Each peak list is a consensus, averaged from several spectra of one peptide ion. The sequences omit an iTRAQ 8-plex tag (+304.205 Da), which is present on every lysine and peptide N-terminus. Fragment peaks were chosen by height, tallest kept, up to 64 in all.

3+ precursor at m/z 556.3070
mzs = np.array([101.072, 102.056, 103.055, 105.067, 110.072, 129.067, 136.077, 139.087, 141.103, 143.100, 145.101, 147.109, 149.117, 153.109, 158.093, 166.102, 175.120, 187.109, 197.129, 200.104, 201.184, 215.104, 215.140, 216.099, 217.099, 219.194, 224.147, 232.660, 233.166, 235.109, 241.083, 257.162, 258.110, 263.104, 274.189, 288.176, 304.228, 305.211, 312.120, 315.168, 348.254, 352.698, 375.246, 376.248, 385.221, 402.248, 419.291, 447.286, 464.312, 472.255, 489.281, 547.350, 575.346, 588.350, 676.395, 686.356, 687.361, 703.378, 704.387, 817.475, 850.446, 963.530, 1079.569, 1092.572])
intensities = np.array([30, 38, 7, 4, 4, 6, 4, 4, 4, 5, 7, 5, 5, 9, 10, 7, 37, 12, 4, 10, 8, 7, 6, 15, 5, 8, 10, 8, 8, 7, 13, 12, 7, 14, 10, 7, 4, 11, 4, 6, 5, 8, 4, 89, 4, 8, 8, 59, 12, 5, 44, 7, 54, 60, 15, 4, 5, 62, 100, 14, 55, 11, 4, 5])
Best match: AAQELFDVSQVR (99%)
Monoisotopic mass: 1665.8993 Da
Intensity explained: 83%
Backbone bonds with an ion: 11 of 11
Protein: NAD(P)H dehydrogenase (quinone) (wrbA, P0A8G6)
Protein positions: 144-155
Organism: Escherichia coli
Assigned peaks: 704.387 is b4 | 376.248 is b1 | 703.378 is y6 | 588.350 is y5 | 447.286 is b2 | 850.446 is y7 | 575.346 is b3 | 489.281 is y4 | 102.056 is Imm-E | 175.120 is y1 | 101.072 is Imm-Q | 216.099 is internal-SQ | 676.395 is a4 | 817.475 is b5 | 263.104 is internal-FD | 187.109 is internal-VS | 257.162 is y2-NH3 | 963.530 is y8 | 305.211 is whole tag | 200.104 is internal-AQ | 274.189 is y2 | 158.093 is y1-NH3 | 402.248 is y3 | 419.291 is a2 | 547.350 is a3 | 258.110 is internal-QE | 235.109 is internal-FD-CO | 215.104 is internal-DV | 315.168 is internal-VSQ | 687.361 is b4-NH3 | 472.255 is y4-NH3 | 1092.572 is y9 | 348.254 is a1 | 217.099 is internal-SQ isotope | 1079.569 is b7 | 385.221 is y3-NH3

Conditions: Biological source: Escherichia coli. Fragmentation by HCD.